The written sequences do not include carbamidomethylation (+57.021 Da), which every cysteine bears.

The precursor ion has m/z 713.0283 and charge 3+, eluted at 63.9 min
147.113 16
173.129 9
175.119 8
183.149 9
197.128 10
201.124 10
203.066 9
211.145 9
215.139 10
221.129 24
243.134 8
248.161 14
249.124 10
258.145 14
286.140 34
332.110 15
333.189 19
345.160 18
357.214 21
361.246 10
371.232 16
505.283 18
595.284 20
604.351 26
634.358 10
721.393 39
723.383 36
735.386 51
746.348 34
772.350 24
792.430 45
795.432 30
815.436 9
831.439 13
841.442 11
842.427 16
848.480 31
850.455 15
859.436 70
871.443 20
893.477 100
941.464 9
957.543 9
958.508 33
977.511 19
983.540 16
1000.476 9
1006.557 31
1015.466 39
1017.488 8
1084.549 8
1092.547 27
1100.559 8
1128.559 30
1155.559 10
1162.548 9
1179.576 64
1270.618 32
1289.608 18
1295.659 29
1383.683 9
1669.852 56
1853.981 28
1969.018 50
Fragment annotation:
m/z 147.11: y1
m/z 332.11: SDE internal
m/z 345.16: MVN internal
m/z 357.21: GLVS internal
m/z 505.28: y4
m/z 604.35: y5
m/z 735.39: y6
m/z 746.35: b7
m/z 831.44: y7-NH3
m/z 848.48: y7
m/z 859.44: b8
m/z 958.51: b9
m/z 977.51: y8
m/z 1092.55: y9
m/z 1162.55: y10-NH3
m/z 1179.58: y10
m/z 1289.61: b12
Ranked matches:
  KIM[Oxidation]DQGGLVSDEIMVNMIK (confidence 0.98)
Error: +0.1 ppm; Intensity explained: 33%; Cleavages seen: 10 of 18; From protein: Adenylate kinase (ADK1, Q5A4Q1); Residues: 84-102; Observed mass: 2136.063 Da; Order taken from the database: K1-G7, N16-I18

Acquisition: This sample is of Candida albicans origin. Glass-bead lysis, then 12% SDS-PAGE with 8 gel fractions per lane and in-gel tryptic digestion. C18 nanoLC with a 92 min gradient on a Q Exactive, DDA top-10 HCD. Reinjections used exclusion lists of the most abundant peptides. Sample conditions: strain: T0; genotype: wild type; material: cells; medium: YPD; time: exponential phase (OD 1.0-1.5). Digested with trypsin. The peptides were measured on Q Exactive.